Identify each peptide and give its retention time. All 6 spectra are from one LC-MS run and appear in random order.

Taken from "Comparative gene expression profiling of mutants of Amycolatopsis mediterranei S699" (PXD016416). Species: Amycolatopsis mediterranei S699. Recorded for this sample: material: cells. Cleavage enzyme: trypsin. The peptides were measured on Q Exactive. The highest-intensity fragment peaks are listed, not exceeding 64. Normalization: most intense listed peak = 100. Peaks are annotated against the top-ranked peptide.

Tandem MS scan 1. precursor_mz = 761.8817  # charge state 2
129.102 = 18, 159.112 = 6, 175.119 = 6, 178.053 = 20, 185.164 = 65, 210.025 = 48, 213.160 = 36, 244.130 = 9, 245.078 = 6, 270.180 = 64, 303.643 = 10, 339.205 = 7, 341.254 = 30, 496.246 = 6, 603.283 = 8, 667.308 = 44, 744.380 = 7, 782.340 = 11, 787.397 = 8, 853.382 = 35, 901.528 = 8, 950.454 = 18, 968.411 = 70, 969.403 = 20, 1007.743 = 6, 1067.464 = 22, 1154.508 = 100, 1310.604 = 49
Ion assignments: y1+ 175.119; y4+ 496.246; y6+ 667.308; y7+ 782.340; y8+ 853.382; y9+ 968.411; y10+ 1067.464; y11+ 1154.508; y13+ 1310.604; b2+ 213.160; b3+ 270.180; a2+ 185.164; internal GVS 244.130
Peptide: LVGVSVDADGNSAYR
Probability correct: 0.99
Retention time: 42.9 min

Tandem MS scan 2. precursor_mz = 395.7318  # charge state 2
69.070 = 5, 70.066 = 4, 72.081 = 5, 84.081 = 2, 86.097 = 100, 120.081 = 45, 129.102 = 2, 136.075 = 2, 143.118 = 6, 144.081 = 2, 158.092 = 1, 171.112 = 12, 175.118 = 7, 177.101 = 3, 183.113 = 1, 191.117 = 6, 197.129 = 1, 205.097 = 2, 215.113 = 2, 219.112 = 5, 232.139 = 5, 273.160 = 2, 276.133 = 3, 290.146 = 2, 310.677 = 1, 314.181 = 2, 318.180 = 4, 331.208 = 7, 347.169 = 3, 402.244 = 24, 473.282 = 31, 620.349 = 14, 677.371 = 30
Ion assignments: y1+ 175.118; y2+ 232.139; y3+ 331.208; y4+ 402.244; y5+ 473.282; y6+ 620.349; y6++ 310.677; y7+ 677.371; b2+ 171.112; b3+ 318.180; y1-NH3+ 158.092; y2-NH3+ 215.113; y3-NH3+ 314.181; a2+ 143.118; internal GF-CO 177.101; internal FA-CO 191.117; internal GF 205.097; internal FA 219.112; internal GFA 276.133; internal FAA 290.146; internal GFAA 347.169; immonium V 72.081; immonium L/I 86.097; immonium F 120.081
Peptide: IGFAAVGR
Probability correct: 0.99
Retention time: 42.6 min

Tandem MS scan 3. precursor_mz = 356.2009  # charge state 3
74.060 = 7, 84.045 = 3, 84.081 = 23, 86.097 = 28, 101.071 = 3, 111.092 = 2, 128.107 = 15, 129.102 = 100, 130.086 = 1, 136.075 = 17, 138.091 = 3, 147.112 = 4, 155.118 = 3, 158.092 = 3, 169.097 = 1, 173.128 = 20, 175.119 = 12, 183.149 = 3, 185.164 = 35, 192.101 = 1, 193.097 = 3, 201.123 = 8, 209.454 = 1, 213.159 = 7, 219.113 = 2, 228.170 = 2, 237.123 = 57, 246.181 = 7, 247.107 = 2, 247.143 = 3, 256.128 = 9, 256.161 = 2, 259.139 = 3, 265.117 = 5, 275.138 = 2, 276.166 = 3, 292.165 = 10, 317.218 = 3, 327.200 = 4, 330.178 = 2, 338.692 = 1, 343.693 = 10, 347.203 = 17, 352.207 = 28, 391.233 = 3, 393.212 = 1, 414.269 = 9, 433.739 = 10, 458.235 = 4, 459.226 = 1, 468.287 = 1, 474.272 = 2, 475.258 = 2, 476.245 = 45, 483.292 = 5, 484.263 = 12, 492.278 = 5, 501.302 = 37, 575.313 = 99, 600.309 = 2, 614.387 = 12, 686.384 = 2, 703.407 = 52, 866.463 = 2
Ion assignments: y1+ 175.119; y2+ 276.166; y3+ 347.203; y4+ 476.245; y5+ 575.313; y6+ 703.407; y6++ 352.207; y7+ 866.463; y7++ 433.739; y8++ 484.263; b2+ 201.123; b4+ 492.278; y1-NH3+ 158.092; y2-NH3+ 259.139; y3-NH3+ 330.178; y4-H2O+ 458.235; y6-NH3+ 686.384; y6-NH3++ 343.693; b4-H2O+ 474.272; b4-NH3+ 475.258; a2+ 173.128; internal KV 228.170; internal TY-CO 237.123; internal TY-H2O 247.107; internal TY 265.117; internal YK 292.165; internal YKV 391.233; internal TYK 393.212; immonium T 74.060; immonium E-H2O 84.045; immonium K-NH3 84.081; immonium Y 136.075
Peptide: VTYKVEATR
Probability correct: 0.99
Retention time: 31.7 min

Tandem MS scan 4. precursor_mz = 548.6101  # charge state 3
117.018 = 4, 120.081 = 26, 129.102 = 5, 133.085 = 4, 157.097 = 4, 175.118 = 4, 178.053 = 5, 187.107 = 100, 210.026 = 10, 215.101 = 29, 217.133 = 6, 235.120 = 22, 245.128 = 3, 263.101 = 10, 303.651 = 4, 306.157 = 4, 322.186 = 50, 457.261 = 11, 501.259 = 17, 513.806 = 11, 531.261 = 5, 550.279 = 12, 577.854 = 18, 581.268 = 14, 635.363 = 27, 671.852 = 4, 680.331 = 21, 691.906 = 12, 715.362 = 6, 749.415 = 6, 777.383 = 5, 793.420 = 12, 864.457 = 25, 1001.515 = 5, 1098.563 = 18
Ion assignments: y1+ 175.118; y2+ 322.186; y5+ 581.268; y6+ 680.331; y7+ 793.420; y8+ 864.457; y9+ 1001.515; y9++ 501.259; y10+ 1098.563; y12++ 671.852; y13++ 715.362; b2+ 215.101; a2+ 187.107; internal VG-CO 129.102; internal VG 157.097; internal PF-CO 217.133; internal PF 245.128; internal DF 263.101; internal PHA 306.157; immonium F 120.081
Peptide: DVSPFPHAIVGSDFR
Probability correct: 0.99
Retention time: 45.5 min

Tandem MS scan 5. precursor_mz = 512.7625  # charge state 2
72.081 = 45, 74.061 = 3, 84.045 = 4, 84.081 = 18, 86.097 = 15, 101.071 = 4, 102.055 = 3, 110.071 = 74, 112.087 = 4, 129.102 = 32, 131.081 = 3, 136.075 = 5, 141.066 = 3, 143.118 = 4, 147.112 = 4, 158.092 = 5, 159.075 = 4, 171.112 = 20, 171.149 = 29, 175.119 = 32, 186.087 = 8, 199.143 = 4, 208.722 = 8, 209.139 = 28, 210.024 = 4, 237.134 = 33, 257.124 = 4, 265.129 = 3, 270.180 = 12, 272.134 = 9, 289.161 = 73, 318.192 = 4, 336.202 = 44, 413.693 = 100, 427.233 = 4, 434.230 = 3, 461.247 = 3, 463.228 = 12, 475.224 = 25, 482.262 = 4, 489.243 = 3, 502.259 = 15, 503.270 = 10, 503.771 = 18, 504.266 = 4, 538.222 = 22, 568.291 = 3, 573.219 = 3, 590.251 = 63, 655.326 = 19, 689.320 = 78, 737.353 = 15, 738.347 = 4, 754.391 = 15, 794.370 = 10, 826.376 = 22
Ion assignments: y1+ 175.119; y2+ 289.161; y4+ 475.224; y5+ 590.251; y6+ 689.320; y7+ 826.376; y7++ 413.693; y8++ 463.228; b2+ 199.143; b3+ 336.202; y1-NH3+ 158.092; y2-NH3+ 272.134; y5-NH3+ 573.219; b3-H2O+ 318.192; a2+ 171.149; internal VH-CO 209.139; internal VH 237.134; immonium V 72.081; immonium H 110.071; immonium R-NH3 112.087
Peptide: VVHVDADNR
Probability correct: 0.99
Retention time: 28.4 min

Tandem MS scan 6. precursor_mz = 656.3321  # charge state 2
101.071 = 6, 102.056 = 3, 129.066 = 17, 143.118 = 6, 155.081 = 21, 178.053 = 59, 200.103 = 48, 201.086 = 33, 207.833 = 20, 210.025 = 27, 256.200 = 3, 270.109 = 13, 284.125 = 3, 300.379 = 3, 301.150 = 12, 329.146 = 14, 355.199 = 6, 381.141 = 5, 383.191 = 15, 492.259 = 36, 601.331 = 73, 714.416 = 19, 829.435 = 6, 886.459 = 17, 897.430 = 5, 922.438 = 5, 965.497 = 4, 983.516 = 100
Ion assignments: y7+ 601.331; y8+ 714.416; y9+ 829.435; y10+ 886.459; y11+ 983.516; y11++ 492.259; b2+ 129.066; b3+ 200.103; b4+ 329.146; y11-H2O+ 965.497; a2+ 101.071; a4+ 301.150; internal PG 155.081; internal AE 201.086; internal PGD 270.109; internal EPG 284.125; internal PGDL 383.191; immonium E 102.056
Peptide: GAAEPGDLPGTGAAK
Probability correct: 0.99
Retention time: 30.1 min